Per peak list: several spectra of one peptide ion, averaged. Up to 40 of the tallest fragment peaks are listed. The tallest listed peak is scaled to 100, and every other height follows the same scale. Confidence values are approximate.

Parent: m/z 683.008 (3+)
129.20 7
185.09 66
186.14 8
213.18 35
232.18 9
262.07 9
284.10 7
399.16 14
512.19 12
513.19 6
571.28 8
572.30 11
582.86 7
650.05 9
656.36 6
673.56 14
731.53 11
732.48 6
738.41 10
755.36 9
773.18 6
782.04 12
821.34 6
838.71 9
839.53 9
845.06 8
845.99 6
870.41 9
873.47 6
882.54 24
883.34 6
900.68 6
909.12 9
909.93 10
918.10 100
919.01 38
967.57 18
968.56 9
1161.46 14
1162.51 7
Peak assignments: 129.20 -> y1-H2O | 185.09 -> a2 | 213.18 -> b2 | 262.07 -> y2 | 284.10 -> b3 | 399.16 -> y3 | 512.19 -> y4 | 572.30 -> y9-H2O^2 | 731.53 -> y13^2 | 755.36 -> y6 | 782.04 -> y14^2 | 838.71 -> y15^2 | 870.41 -> y7 | 873.47 -> y16-H2O^2 | 882.54 -> y16^2 | 909.12 -> y17-H2O^2 | 918.10 -> y17^2 | 967.57 -> y18^2 | 1161.46 -> y9 | 1162.51 -> y9 iso1
Putative peptide: IVASNTGSGVYKDQDLHDK
Est. probability: 99%
Close rivals: n/a
Mods: none
Elemental formula: C87H139N25O32
Monoisotopic mass: 2046.0018 Da
Explained intensity: 68%
Bond coverage: 12 of 18

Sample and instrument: Organism(s): Zea mays. Fragmented by HCD. Fragment tolerance: 0.5 m/z.